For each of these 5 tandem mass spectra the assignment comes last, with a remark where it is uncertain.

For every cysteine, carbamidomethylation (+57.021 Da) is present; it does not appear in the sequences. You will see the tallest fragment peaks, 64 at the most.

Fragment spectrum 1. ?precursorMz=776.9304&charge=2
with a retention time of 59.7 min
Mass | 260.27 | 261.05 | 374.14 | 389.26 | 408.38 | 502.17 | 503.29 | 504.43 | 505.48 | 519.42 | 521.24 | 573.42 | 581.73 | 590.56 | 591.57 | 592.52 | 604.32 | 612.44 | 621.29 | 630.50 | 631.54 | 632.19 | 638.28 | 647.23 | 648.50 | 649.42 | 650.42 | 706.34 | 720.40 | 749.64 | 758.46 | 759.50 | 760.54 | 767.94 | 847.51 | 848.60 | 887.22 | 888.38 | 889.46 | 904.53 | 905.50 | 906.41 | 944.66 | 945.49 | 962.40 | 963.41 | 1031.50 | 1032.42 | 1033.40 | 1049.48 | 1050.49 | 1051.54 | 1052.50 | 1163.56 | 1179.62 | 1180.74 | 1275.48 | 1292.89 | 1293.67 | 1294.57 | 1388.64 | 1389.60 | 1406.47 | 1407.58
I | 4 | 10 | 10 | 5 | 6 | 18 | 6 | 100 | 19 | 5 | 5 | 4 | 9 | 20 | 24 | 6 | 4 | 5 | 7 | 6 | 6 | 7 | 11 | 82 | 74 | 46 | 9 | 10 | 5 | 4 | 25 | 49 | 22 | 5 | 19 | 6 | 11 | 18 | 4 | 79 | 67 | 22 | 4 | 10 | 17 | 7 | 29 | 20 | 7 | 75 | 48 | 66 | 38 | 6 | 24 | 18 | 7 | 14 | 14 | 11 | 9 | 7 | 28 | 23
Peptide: unidentified

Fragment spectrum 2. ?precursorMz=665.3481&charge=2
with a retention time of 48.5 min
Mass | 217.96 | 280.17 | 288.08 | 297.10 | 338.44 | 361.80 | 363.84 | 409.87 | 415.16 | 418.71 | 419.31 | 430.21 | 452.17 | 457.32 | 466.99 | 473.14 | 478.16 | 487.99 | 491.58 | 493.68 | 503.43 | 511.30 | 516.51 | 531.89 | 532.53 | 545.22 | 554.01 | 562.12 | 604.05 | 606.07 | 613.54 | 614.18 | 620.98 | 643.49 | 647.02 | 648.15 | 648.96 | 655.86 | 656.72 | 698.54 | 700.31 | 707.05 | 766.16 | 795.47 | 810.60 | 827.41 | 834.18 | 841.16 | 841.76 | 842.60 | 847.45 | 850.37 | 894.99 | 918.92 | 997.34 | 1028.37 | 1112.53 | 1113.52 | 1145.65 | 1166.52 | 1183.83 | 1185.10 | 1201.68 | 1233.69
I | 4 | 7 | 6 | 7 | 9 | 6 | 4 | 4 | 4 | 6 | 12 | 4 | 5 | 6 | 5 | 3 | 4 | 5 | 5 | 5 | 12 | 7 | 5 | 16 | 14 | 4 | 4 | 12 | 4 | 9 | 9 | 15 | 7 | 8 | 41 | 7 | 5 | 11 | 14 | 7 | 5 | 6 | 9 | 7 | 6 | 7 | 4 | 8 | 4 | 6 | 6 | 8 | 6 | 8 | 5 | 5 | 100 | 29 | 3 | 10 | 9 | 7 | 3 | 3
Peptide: no reliable match

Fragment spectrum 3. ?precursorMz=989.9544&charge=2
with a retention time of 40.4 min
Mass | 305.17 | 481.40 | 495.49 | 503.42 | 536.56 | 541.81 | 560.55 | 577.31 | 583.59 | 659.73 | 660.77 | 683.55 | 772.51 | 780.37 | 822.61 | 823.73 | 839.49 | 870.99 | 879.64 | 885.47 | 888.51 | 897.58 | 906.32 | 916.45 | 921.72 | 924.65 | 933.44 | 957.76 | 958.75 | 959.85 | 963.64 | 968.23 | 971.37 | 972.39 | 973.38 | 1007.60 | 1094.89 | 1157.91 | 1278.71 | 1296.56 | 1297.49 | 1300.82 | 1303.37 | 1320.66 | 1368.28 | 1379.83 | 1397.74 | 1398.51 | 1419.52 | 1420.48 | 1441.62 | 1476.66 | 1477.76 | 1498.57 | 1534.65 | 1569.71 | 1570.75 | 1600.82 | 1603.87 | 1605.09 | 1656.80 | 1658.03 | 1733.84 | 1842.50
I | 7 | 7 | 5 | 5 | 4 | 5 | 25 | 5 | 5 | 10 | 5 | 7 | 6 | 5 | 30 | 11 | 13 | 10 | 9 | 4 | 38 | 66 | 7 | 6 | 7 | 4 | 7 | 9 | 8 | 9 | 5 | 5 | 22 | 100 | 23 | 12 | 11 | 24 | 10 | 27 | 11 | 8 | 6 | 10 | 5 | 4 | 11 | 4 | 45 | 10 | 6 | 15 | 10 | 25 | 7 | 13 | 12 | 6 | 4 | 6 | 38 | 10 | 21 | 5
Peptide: unassigned

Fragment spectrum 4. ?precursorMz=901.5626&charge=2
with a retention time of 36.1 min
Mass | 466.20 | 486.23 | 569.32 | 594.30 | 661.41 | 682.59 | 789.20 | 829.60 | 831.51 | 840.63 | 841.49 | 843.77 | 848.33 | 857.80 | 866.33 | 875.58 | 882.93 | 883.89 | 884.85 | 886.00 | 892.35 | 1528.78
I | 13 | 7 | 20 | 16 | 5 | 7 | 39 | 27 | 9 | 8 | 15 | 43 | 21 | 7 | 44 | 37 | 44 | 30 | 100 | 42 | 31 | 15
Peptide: no peptide assigned

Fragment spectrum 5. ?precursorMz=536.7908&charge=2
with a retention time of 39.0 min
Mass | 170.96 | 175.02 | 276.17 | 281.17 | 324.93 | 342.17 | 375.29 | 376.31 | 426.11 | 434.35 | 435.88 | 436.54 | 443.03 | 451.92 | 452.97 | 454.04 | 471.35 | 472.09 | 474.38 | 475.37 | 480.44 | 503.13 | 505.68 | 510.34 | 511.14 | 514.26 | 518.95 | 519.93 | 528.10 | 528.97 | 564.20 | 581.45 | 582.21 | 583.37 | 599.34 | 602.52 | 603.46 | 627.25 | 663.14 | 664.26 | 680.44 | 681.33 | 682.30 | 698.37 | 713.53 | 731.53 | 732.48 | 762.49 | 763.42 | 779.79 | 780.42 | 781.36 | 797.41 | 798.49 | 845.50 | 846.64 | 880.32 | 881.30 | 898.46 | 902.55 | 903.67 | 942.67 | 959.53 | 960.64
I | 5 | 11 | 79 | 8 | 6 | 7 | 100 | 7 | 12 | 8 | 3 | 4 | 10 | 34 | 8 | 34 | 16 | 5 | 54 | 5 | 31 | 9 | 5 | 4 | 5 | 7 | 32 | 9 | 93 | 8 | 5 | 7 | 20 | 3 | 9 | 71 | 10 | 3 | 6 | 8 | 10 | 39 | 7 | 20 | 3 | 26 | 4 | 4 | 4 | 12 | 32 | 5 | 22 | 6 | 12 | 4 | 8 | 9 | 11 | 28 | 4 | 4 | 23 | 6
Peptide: unassigned

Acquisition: The sample was prepared from Arabidopsis thaliana. The digesting enzyme was trypsin. Data were collected with CID fragmentation on Q Exactive HF. The fragment scans are low resolution (about ±0.5 m/z).